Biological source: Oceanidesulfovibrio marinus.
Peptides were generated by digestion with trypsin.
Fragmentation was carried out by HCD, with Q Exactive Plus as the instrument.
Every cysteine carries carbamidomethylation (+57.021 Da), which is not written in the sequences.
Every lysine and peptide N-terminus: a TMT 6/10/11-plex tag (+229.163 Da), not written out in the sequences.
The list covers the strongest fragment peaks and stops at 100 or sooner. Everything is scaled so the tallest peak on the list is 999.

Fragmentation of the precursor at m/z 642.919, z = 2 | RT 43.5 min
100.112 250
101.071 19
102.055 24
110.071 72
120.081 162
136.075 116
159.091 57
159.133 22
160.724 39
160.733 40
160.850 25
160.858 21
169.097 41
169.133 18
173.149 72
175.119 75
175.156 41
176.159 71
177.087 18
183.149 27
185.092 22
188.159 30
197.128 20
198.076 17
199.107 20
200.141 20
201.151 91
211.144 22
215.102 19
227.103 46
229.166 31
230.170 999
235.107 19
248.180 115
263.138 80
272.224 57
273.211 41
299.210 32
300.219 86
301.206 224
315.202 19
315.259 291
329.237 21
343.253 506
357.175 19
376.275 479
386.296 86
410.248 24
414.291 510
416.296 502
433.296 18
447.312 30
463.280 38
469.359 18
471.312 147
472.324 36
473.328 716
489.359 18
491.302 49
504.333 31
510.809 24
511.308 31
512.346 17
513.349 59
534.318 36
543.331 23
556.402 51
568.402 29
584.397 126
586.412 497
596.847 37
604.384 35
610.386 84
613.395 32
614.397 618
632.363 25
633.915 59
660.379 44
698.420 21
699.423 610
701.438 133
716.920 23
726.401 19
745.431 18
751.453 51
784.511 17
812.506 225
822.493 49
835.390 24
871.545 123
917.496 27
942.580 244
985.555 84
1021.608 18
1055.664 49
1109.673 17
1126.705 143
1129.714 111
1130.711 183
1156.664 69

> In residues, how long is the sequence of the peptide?
8 residues long.

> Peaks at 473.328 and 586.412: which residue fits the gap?
For a gap of 113.084, the match is leucine or isoleucine (L/I), with residue mass 113.084.

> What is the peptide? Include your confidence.
* IAGIDLPK (prob. 0.99)

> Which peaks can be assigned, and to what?
LP-CO internal = 183.149, LP internal = 211.144, whole tag = 230.170, a1+ = 315.259, b1+ = 343.253, AGID internal = 357.175, y1+ = 376.275, a2+ = 386.296, b2+ = 414.291, y7-NH3++ = 463.280, b3+ = 471.312, y2+ = 473.328, a4+ = 556.402, y3-H2O+ = 568.402, b4+ = 584.397, y3+ = 586.412, p-H2O++ = 633.915, b5+ = 699.423, y4+ = 701.438, a6+ = 784.511, b6+ = 812.506, y6+ = 871.545, y7+ = 942.580

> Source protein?
Small ribosomal subunit protein uS13 (rpsM, A0A6P1ZCU5), residues 4 to 11.